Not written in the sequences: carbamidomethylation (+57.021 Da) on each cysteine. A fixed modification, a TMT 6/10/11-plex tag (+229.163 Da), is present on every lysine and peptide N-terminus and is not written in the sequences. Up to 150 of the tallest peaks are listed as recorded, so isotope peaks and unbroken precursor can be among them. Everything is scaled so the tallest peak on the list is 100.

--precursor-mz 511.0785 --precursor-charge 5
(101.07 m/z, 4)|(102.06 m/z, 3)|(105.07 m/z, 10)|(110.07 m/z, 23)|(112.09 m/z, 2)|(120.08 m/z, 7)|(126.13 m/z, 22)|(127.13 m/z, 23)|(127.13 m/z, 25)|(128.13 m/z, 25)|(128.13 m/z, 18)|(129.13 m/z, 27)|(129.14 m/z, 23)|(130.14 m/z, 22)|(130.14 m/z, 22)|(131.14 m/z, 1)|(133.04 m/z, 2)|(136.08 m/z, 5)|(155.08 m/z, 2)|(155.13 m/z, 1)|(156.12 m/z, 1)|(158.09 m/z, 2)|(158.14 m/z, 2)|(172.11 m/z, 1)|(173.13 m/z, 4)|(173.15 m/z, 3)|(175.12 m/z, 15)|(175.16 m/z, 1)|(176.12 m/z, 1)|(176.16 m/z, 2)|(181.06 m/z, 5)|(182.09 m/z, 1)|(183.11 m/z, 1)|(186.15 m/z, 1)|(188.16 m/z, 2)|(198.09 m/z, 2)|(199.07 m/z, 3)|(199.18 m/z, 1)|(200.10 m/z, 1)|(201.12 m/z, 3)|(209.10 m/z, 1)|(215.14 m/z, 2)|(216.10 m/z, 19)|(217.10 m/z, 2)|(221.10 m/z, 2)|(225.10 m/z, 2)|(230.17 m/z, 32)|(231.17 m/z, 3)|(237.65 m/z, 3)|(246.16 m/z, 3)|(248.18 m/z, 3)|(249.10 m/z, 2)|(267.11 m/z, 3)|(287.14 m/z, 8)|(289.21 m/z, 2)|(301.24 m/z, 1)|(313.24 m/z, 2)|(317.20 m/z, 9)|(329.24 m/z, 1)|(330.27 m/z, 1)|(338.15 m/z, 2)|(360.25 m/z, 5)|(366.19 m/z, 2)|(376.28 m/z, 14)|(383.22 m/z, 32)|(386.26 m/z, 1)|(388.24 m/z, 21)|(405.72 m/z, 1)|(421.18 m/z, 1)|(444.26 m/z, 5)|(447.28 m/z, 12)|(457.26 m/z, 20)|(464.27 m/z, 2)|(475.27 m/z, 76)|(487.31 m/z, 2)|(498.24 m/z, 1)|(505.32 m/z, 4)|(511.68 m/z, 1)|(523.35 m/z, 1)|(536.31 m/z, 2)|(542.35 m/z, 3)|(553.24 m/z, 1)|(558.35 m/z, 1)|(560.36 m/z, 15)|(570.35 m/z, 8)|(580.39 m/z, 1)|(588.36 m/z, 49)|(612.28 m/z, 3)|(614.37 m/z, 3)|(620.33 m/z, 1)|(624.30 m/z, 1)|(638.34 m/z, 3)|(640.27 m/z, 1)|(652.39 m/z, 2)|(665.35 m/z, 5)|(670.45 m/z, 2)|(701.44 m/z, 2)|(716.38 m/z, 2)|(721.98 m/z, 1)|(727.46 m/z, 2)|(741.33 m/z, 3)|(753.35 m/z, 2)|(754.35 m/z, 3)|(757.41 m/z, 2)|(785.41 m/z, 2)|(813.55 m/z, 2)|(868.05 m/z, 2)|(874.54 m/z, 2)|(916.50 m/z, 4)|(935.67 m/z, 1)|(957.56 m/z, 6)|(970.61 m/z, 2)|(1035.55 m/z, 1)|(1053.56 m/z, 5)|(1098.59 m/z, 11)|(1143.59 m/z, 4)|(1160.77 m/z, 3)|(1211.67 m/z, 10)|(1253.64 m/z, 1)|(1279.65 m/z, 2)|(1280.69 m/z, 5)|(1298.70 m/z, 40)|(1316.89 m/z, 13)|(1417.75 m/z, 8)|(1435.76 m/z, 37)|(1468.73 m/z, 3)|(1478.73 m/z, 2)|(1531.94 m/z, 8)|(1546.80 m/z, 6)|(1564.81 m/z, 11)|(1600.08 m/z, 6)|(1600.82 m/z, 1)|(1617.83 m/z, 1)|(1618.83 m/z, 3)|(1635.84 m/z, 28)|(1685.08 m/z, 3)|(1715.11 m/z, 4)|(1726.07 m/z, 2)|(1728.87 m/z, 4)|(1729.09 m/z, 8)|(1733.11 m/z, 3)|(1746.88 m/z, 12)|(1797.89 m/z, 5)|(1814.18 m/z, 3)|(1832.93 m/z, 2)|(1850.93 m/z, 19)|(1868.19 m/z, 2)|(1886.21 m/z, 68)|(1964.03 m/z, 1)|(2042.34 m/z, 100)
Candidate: SASLISQAEHSLKENDHAR (prob. 99%)
Formula: C102[13C]8H181N31[15N]2O36; Mass error: +0.2 ppm; Observed mass: 2550.356 Da; Stretches of unproven order: S6-Q7
Ion assignments: imm(Q) = 101.07, imm(E) = 102.06, imm(H) = 110.07, imm(R-NH3) = 112.09, tag reporter = 126.13, tag reporter = 127.13, tag reporter = 127.13, tag reporter = 128.13, tag reporter = 128.13, tag reporter = 129.13, tag reporter = 129.14, tag reporter = 130.14, tag reporter = 130.14, tag reporter = 131.14, y1-NH3 = 158.09, internal QA-CO = 172.11, internal SL-CO = 173.13, y1 = 175.12, y1 iso1 = 176.12, internal SL-H2O = 183.11, internal SQ-H2O = 198.09, internal QA = 200.10, internal SL = 201.12, internal HA = 209.10, internal SQ = 216.10, internal SQ iso1 = 217.10, internal HS = 225.10, intact tag = 230.17, intact tag iso1 = 231.17, y2 = 246.16, internal EH-H2O = 249.10, internal EH = 267.11, internal SQA = 287.14, a1 = 289.21, b1 = 317.20, internal AEH = 338.15, a2 = 360.25, y3-NH3 = 366.19, y3 = 383.22, b2 = 388.24, a3 = 447.28, b3-H2O = 457.26, b3 = 475.27, internal KE = 487.31, y4 = 498.24, a4 = 560.36, b4-H2O = 570.35, b4 = 588.36, y5 = 612.28, b5 = 701.44, internal KEND = 716.38, y6 = 741.33, y7 = 1098.59, y8 = 1211.67, y9-H2O = 1280.69, y9 = 1298.70, y10-H2O = 1417.75, y10 = 1435.76, y11-H2O = 1546.80, y11 = 1564.81, y12-H2O = 1617.83, y12-NH3 = 1618.83, y12 = 1635.84, y13-NH3 = 1746.88, y14-H2O = 1832.93, y14 = 1850.93, y15 = 1964.03

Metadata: Derived from Homo sapiens. Recorded for this sample: strain: iPSC line with NKX2-1 GFP and SFTPC tdTomato reporters; material: iPSC-derived alveolar epithelial type 2 cells; genotype: doxycycline-inducible KRAS G12D in AAVS1; extract: whole proteome; tmt mix: doxycycline vs vehicle. Enzyme: trypsin. Which instrument? Q Exactive HF-X. Charge deconvolution was applied to those fragments whose charge was readable.